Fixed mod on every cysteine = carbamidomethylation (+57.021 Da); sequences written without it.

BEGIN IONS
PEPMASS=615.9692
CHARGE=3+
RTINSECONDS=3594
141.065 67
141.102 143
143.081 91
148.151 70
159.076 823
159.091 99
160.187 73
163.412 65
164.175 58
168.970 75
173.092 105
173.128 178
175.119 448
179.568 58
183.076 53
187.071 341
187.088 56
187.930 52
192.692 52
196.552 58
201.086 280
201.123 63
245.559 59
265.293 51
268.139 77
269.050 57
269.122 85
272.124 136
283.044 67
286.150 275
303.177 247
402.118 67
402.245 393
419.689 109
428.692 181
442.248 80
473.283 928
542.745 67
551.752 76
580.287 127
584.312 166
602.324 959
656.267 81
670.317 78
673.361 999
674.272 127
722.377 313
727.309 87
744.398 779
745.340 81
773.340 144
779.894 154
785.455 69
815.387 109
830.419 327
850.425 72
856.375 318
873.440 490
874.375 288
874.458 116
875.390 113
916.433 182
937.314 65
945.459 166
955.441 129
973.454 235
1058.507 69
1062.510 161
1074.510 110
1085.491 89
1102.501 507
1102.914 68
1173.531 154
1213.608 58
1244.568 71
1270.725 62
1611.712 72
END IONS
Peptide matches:
#1 DATDDRVTVEAAEAVQR, probability 0.99
Elemental formula: C74H124N24O31 | Calculated mass: 1844.8864 Da | Precursor error: -0.4 ppm | Intensity explained: 75% | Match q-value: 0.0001 | Protein: Isocitrate dehydrogenase [NADP] (IDH1, A0A671YFF8) | Position in protein: 56-72 | Organism: Sparus aurata | Order not fixed by the main ion series: D1-A2, D5-R6, T8-V9
Explained peaks: 143.081 -> AA internal, 159.076 -> a2, 173.092 -> AT internal, 173.128 -> VT-CO internal, 175.119 -> y1, 183.076 -> EA-H2O internal, 187.071 -> b2, 201.086 -> EA internal, 201.123 -> VT internal, 272.124 -> EAA internal, 286.150 -> y2-NH3, 303.177 -> y2, 402.245 -> y3, 428.692 -> b8-H2O 2+, 473.283 -> y4, 542.745 -> b10-H2O 2+, 551.752 -> b10 2+, 584.312 -> y5-H2O, 602.324 -> y5, 656.267 -> b6-H2O, 673.361 -> y6, 674.272 -> b6, 722.377 -> y13 2+, 744.398 -> y7, 745.340 -> a7, 773.340 -> b7, 779.894 -> y14 2+, 830.419 -> y15 2+, 856.375 -> b8-H2O, 873.440 -> y8, 945.459 -> a9, 955.441 -> b9-H2O, 973.454 -> b9, 1102.501 -> b10, 1173.531 -> b11, 1244.568 -> b12

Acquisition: The biological material was derived from Sparus aurata. Conditions of this sample: material: liver; trial: overcrowding; time: 54 days. Protease for the digest: trypsin. Measurements were performed with Q Exactive as the instrument.